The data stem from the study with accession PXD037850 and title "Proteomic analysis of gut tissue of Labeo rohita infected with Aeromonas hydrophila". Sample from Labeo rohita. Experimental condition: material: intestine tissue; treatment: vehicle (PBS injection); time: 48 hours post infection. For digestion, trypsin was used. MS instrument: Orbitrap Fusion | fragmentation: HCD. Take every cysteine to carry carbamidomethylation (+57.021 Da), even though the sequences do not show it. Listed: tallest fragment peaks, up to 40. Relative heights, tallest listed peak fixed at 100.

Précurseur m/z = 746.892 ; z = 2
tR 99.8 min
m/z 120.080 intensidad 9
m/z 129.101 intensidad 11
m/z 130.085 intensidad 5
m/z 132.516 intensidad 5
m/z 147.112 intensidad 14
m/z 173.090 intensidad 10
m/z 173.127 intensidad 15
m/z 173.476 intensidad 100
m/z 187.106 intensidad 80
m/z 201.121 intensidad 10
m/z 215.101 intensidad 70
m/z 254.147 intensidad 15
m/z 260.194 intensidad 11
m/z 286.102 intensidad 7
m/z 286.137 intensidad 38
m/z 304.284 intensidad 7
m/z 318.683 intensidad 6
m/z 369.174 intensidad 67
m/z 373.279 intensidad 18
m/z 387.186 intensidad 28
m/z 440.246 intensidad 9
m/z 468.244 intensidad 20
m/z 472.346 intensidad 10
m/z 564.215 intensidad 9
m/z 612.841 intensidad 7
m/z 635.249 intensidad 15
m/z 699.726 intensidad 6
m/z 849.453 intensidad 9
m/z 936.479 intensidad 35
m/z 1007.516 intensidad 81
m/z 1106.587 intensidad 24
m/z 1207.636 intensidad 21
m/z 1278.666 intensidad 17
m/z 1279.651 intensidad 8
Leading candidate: DVATVASDMMVLLK - 99%
Calculated mass: 1491.7677 Da
Bonds covered: 10 of 13
Observed mass: 1491.769 Da
Residues whose order the peaks leave open: D1-V2, D8-M10
Fragment matches:
129.101	y1-H2O
130.085	y1-NH3
147.112	y1
173.090	internal AT
173.127	internal TV-CO
187.106	a2
201.121	internal TV
215.101	b2
260.194	y2
286.137	b3
369.174	b4-H2O
373.279	y3
387.186	b4
468.244	b5-H2O
472.346	y4
849.453	y7
936.479	y8
1007.516	y9
1106.587	y10
1207.636	y11
1278.666	y12